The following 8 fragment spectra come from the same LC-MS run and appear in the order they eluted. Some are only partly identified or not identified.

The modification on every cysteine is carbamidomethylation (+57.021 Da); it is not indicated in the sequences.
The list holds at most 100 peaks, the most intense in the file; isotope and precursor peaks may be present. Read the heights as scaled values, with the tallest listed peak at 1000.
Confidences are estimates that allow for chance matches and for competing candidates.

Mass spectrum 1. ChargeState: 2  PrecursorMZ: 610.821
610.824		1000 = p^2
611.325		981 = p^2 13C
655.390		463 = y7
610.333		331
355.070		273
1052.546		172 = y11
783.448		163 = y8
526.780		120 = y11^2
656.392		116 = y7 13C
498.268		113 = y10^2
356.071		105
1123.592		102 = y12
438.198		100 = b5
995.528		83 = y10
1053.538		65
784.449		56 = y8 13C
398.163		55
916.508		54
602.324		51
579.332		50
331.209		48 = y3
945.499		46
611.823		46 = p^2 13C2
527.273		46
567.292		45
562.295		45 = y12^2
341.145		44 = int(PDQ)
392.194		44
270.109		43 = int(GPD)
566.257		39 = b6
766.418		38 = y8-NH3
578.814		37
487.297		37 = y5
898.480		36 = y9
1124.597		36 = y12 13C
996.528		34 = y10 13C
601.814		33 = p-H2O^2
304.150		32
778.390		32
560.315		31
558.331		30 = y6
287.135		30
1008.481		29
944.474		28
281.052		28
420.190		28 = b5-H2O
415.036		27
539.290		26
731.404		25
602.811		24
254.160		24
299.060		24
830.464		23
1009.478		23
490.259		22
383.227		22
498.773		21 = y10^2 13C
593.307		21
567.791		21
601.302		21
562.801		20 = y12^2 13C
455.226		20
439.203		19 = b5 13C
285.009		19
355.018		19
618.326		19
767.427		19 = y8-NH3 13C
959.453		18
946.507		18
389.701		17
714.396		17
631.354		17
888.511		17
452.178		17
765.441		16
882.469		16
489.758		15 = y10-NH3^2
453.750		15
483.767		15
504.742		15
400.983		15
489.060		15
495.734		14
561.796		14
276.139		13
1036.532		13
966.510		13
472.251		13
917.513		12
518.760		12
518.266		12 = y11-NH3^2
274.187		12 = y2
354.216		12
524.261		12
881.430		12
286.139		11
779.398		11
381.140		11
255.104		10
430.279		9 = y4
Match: PAGPDQPAGVGVR
Match confidence: fairly high, 90%
Monoisotopic mass: 1219.6309 Da

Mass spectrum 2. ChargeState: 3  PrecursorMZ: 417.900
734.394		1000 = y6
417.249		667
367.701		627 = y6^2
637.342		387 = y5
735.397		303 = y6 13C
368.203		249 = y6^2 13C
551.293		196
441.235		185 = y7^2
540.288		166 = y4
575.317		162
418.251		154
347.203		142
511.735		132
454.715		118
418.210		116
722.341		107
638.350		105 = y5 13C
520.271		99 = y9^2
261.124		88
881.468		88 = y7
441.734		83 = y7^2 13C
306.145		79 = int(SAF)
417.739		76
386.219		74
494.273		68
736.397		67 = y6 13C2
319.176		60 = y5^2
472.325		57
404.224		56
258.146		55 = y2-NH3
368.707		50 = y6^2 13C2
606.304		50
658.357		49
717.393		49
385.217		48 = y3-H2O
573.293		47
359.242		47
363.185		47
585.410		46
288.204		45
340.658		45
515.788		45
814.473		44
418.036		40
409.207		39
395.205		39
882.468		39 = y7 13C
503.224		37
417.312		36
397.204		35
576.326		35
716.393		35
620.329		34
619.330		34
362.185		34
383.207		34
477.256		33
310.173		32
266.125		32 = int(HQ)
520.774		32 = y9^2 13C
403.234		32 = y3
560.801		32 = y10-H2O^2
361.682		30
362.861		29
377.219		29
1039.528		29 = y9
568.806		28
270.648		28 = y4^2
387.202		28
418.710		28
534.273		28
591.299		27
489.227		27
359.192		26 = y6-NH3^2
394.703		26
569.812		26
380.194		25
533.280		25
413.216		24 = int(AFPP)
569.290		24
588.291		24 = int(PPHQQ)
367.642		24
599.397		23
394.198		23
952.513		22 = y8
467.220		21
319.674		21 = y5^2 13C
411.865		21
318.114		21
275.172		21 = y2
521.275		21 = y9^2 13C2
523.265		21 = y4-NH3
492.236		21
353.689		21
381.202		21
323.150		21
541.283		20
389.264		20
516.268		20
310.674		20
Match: IVSAFPPHQQK
Match confidence: high, 99%
Monoisotopic mass: 1250.6772 Da
Source protein: Twitching mobility protein (pilT, Q1DAU3)
Species: Myxococcus xanthus

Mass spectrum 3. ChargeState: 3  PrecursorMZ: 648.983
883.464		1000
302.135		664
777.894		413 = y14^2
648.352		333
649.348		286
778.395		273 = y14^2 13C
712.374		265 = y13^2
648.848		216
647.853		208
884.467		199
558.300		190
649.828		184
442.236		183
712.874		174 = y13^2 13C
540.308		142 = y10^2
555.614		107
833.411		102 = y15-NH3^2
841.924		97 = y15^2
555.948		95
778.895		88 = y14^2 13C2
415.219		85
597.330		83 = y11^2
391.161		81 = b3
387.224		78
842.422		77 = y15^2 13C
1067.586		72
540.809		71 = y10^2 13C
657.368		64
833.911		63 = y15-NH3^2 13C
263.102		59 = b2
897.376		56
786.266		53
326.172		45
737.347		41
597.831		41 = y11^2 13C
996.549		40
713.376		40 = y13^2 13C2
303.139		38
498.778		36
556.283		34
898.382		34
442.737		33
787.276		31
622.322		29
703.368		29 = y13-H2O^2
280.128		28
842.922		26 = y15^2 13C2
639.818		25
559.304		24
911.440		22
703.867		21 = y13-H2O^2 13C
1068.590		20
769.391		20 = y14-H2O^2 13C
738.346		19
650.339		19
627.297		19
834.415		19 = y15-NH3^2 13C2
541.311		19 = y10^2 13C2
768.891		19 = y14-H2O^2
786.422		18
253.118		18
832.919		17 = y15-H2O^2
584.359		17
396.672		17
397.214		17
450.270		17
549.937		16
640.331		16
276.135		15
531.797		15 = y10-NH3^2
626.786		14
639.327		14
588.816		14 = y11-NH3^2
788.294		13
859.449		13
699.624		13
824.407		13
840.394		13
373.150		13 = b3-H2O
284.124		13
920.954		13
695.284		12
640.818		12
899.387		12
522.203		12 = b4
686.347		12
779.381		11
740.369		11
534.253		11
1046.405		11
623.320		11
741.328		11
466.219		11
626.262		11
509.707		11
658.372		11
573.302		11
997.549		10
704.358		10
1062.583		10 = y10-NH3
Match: DFQMETNPGNARPLAQR
Match confidence: fairly high, 90%
Monoisotopic mass: 1943.9272 Da
Source protein: Radical SAM domain protein (MXAN_5510, Q1D120)
Species: Myxococcus xanthus
Probably co-isolated: TEALPEVPGQTR [z=2] - b3 302.135, b4 415.219, y5 558.300, y6 657.368, y8 883.464, y9 996.549, y10 1067.586

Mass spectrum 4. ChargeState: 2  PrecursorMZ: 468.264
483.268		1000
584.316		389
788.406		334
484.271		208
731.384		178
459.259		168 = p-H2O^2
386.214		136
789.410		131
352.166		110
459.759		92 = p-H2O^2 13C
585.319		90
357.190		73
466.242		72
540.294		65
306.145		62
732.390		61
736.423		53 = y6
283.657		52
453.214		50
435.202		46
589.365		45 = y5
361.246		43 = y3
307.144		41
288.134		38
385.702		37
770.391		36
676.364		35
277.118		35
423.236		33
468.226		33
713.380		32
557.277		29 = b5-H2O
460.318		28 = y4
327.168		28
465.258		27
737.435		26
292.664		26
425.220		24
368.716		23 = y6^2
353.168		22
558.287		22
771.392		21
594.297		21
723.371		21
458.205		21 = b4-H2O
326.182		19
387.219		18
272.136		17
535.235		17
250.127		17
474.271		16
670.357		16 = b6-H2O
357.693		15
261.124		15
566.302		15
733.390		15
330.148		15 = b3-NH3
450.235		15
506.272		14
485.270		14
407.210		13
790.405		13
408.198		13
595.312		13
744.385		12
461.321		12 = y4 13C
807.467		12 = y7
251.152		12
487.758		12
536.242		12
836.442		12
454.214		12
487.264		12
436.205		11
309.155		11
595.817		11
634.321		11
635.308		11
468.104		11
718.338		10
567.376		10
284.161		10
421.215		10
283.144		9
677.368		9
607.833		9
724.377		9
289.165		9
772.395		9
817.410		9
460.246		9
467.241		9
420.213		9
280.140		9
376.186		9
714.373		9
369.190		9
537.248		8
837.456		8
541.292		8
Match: QAFEVLTK
Match confidence: fairly high, 90%
Monoisotopic mass: 934.5124 Da
Source protein: Large ribosomal subunit protein uL4 (rplD, Q1D774)
Species: Myxococcus xanthus
Probably co-isolated: FGFTPPNR [z=2] - y2 289.165, b3 352.166, y3 386.214, b4 453.214, y4 483.268, y5 584.316, y6 731.384, y7 788.406

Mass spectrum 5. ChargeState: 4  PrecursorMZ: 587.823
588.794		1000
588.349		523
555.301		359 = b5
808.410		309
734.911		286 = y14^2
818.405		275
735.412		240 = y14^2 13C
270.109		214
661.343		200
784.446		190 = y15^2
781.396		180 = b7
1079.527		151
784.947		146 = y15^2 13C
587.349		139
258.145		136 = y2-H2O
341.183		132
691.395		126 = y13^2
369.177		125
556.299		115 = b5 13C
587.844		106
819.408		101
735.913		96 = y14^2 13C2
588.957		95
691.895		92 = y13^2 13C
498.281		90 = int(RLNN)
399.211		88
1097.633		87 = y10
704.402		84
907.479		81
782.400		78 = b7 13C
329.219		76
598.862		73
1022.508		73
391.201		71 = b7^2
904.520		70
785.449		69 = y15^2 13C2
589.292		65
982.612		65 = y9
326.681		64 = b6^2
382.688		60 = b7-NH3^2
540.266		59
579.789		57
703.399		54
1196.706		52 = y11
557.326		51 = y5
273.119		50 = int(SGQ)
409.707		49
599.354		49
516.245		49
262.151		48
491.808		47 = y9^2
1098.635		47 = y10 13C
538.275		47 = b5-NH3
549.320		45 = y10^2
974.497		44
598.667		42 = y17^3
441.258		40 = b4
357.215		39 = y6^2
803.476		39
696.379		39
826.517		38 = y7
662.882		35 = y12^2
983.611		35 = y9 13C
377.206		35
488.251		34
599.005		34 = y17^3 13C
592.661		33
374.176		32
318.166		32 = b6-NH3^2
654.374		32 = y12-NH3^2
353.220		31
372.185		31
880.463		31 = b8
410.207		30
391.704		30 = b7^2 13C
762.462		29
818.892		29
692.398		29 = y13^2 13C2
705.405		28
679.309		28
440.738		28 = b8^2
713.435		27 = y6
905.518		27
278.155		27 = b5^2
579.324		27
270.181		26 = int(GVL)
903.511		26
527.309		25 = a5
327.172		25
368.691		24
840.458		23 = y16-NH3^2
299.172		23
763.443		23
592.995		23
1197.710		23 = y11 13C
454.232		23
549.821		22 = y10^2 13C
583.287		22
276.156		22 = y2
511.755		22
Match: GRLNNPEVSGQVDGVLRPALEK
Match confidence: high, 99%
Monoisotopic mass: 2347.2608 Da
Source protein: DNA topoisomerase (ATP-hydrolyzing) (MXAN_2483, Q1D9H0)
Species: Myxococcus xanthus

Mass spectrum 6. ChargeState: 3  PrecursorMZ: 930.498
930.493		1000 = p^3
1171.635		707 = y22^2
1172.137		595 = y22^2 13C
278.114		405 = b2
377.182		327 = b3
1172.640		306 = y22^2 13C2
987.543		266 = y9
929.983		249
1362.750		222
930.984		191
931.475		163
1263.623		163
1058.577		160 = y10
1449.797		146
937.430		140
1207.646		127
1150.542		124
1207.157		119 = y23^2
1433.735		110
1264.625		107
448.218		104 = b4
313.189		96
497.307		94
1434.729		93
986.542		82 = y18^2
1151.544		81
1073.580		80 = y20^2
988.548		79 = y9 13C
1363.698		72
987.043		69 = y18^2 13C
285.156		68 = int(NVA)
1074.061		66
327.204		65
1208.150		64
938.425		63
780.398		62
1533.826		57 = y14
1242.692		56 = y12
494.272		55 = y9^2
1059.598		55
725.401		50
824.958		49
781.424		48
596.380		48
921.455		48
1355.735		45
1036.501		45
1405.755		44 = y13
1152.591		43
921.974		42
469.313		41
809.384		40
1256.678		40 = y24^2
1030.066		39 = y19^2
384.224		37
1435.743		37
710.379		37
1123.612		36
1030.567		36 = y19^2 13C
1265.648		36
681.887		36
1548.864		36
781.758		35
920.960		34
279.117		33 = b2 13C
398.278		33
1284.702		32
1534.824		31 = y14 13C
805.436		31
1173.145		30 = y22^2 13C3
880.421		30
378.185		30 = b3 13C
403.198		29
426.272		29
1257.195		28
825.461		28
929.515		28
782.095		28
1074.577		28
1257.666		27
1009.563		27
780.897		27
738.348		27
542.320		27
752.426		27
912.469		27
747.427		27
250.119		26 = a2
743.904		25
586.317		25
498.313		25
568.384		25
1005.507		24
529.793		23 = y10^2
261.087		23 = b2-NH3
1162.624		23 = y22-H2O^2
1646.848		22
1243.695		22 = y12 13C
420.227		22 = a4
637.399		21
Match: YNVAPVSSPIEVQYAIAPGTAMVQKR
Match confidence: high, 99%
Monoisotopic mass: 2788.4582 Da
Source protein: 2-oxoisovalerate dehydrogenase subunit alpha (MXAN_4564, Q1D3P1)
Species: Myxococcus xanthus
Probably co-isolated: LVGGVAVINVGAATETEMK [z=2] - b4 327.204, b5 426.272, b6 497.307, b7 596.380, y9 937.430, y10 1036.501, y11 1150.542, y12 1263.623, y14 1433.735, y17 1646.848

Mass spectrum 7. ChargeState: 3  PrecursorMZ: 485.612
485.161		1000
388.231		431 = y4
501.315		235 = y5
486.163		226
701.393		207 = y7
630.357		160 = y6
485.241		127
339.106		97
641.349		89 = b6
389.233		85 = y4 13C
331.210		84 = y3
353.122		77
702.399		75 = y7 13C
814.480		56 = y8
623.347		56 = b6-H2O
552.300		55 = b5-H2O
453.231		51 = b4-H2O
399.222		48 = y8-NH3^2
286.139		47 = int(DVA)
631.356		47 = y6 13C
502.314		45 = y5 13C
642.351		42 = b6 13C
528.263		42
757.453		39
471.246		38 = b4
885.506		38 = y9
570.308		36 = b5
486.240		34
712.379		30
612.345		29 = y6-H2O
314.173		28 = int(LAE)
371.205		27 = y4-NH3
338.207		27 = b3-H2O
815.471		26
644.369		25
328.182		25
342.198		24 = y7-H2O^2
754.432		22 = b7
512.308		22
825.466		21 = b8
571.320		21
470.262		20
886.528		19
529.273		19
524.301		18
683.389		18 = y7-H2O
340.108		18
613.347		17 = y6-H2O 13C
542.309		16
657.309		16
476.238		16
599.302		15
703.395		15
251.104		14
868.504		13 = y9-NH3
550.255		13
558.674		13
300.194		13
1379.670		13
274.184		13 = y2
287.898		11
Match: EIIDVALAEIGGVR
Match confidence: high, 99%
Monoisotopic mass: 1453.8140 Da
Source protein: Peptidase, M16 (Pitrilysin) family (MXAN_3713, Q1D624)
Species: Myxococcus xanthus

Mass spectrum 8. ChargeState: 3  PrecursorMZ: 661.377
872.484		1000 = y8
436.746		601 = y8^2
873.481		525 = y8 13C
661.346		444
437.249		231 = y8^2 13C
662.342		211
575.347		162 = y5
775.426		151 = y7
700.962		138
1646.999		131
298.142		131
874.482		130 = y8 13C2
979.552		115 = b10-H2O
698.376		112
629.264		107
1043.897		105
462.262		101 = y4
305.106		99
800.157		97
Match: LLVLGGDLESIPAELISSR
Match confidence: low, 60%
Alternatives: none of these (low, 40%)

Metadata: Sample origin: Myxococcus xanthus DK 1622. The sample: strain: DK1622 background; material: cells. Cleavage enzyme: trypsin. Note that the data were acquired on Orbitrap Exploris 480 with HCD fragmentation.